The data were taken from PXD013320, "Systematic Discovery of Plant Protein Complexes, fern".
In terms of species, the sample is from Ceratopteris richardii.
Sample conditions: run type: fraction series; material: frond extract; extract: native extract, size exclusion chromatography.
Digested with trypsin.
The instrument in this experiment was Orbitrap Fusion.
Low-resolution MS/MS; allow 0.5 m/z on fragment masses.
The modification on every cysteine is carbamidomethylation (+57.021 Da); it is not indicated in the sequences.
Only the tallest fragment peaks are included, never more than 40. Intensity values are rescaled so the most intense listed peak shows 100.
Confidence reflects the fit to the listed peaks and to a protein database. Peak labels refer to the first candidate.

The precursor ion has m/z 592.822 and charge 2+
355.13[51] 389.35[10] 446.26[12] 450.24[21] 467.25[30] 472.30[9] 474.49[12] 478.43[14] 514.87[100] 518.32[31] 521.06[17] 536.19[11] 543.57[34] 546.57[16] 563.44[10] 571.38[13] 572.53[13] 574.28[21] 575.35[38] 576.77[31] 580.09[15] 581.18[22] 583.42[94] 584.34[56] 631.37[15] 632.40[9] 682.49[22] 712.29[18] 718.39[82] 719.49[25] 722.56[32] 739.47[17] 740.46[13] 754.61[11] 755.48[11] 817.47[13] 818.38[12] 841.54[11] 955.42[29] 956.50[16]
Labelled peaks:
450.24	b5-NH3
467.25	b5
514.87	y10++
518.32	y5
536.19	b6-H2O
543.57	y11++
583.42	prec-H2O++
631.37	y6
718.39	y7
719.49	y7 isotope
754.61	b8
817.47	y8
Likeliest peptide: VGPNVSISANAR [0.99]
Bonds covered: 7 of 11
Protein match: Mannose-1-phosphate guanyltransferase C-terminal domain-containing protein (KP509_13G025000, A0A8T2TG78)
Residues the ladder does not order: P3-N4, A9-R12